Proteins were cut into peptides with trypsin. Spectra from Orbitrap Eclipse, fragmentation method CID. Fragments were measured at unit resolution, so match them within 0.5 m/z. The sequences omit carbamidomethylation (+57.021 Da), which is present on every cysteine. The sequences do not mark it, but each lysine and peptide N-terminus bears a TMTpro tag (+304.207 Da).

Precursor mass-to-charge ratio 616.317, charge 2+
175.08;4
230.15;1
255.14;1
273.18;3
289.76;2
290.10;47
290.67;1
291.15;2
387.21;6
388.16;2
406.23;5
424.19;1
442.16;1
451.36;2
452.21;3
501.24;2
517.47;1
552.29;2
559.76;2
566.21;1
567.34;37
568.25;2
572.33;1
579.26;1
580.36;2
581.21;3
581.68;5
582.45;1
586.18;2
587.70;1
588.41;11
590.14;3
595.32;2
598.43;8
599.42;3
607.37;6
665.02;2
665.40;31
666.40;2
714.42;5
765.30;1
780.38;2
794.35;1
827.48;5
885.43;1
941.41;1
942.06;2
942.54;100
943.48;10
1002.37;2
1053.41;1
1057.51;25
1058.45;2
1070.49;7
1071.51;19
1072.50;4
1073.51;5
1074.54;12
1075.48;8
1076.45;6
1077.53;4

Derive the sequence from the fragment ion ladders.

With m/z 616.317 and charge 2+, the precursor has a neutral mass of 1230.619 Da.

y series, read from the C-terminus, starting from water plus a proton (19.018):
y1 175.08: +156.06 = R
y2 290.10: +115.02 = D
y? 665.40: +375.30 = unidentified residues
Going from the last y ion to the whole peptide (MH+): 566.23 = possibly D + F, or D + M(+15.99), or M + M, or V + Y, after taking off the terminal +304.21 (order not shown)

Series: b; read from: N-terminus; start: a proton (1.007):
b1 452.21: +451.20 = F with the terminal +304.21
b2 567.34: +115.13 = D
b3 714.42: +147.08 = F
b4 827.48: +113.06 = L/I
b5 942.54: +115.06 = D
b6 1057.51: +114.97 = D
Step from the last b ion to MH+ less water: 156.11 = R

Matched peptide: FDFLDDR. Calculated mass: 1230.621 Da. The steps do not tell L from I, so the letters chosen there are not shown by the ladders.

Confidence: 0.99
Assignments:
* 175.08 = y1
* 290.10 = y2
* 665.40 = y5
* 452.21 = b1
* 567.34 = b2
* 714.42 = b3
* 827.48 = b4
* 942.54 = b5
* 1057.51 = b6
* 273.18 = y2-17
* 387.21 = y3-18
* 501.24 = y4-17
* 607.37 = precursor-18^2
* 568.25 = b2 13C
* 666.40 = y5 13C
* 943.48 = b5 13C
* 1058.45 = b6 13C